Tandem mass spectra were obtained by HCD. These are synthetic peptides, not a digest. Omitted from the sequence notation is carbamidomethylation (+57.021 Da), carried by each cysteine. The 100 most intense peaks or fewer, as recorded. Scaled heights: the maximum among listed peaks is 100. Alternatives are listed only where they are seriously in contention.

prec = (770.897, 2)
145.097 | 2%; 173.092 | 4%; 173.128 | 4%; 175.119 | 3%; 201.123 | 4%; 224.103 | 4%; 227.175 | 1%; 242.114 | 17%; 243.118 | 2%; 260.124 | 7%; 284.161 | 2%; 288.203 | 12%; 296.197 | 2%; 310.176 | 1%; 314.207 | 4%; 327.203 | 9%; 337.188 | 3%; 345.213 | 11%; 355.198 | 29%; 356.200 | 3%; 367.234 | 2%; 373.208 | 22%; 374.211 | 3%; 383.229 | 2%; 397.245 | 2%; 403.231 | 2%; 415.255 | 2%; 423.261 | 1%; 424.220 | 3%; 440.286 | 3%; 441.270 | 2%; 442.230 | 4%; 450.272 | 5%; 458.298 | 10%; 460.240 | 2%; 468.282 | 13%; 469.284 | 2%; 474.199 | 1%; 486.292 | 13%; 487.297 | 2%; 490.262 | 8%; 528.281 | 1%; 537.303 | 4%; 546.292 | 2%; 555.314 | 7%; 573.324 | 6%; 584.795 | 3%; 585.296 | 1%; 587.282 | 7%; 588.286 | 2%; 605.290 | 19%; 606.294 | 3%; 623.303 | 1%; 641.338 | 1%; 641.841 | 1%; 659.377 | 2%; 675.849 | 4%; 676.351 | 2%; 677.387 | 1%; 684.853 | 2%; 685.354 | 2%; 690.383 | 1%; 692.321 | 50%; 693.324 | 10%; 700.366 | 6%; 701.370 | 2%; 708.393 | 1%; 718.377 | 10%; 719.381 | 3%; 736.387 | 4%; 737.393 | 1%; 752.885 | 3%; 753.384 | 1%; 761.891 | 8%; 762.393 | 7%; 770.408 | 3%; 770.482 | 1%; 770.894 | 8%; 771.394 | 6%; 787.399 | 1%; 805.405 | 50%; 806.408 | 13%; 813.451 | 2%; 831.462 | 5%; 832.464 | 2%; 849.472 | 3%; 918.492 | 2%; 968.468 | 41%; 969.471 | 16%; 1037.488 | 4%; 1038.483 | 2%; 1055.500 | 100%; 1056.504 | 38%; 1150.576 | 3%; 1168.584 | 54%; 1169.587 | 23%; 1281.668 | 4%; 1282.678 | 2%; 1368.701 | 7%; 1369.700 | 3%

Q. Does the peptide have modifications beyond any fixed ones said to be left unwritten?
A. No modification to report.

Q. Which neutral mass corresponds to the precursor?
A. Taking the proton mass 1.00728 off the m/z and then multiplying by 2 gives 1539.779 Da.

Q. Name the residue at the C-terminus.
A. R, arginine.

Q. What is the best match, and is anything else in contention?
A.
1. ATSILSYLSDSDLR [very strong]

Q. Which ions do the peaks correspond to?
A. a2+ (145.10); b2+ (173.09); internal-SI-CO (173.13); y1+ (175.12); internal-SI (201.12); internal-IL (227.18); b3-H2O+ (242.11); b3-H2O+ 13C (243.12); b3+ (260.12); y2+ (288.20); internal-SIL-H2O (296.20); internal-SIL (314.21); a4+ (345.21); b4-H2O+ (355.20); b4-H2O+ 13C (356.20); b4+ (373.21); b4+ 13C (374.21); y3+ (403.23); internal-TSIL (415.26); a5+ (458.30); b5-H2O+ (468.28); b5-H2O+ 13C (469.28); b5+ (486.29); b5+ 13C (487.30); y4+ (490.26); b6-H2O+ (555.31); b6+ (573.32); y10++ (584.80); y10++ 13C (585.30); y5-H2O+ (587.28); y5-H2O+ 13C (588.29); y5+ (605.29); y5+ 13C (606.29); y11++ (641.34); y11++ 13C (641.84); y12-H2O++ (675.85); y12-H2O++ 13C (676.35); y12++ (684.85); y12++ 13C (685.35); y6+ (692.32); y6+ 13C (693.32); a7+ (708.39); b7-H2O+ (718.38); b7-H2O+ 13C (719.38); b7+ (736.39); b7+ 13C (737.39); p-H2O++ (761.89); p-H2O++ 13C (762.39); p++ (770.89); p++ 13C (771.39); y7-H2O+ (787.40); y7+ (805.41); y7+ 13C (806.41); b8-H2O+ (831.46); b8-H2O+ 13C (832.46); b8+ (849.47); b9-H2O+ (918.49); y8+ (968.47); y8+ 13C (969.47); y9-H2O+ (1037.49); y9-H2O+ 13C (1038.48); y9+ (1055.50); y9+ 13C (1056.50); y10-H2O+ (1150.58); y10+ (1168.58); y10+ 13C (1169.59); y11+ (1281.67); y11+ 13C (1282.68); y12+ (1368.70); y12+ 13C (1369.70)

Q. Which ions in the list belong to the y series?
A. y1, y2, y3, y4, y5, y6, y7, y8, y9, y10, y11 and y12.

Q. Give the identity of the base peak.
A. The signal at m/z 1055.500 is annotated y9+: the last 9 residues (SYLSDSDLR), charge 1+.

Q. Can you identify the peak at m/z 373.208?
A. m/z 373.208 is identified as b4+, representing the first 4 residues (ATSI), charge 1+.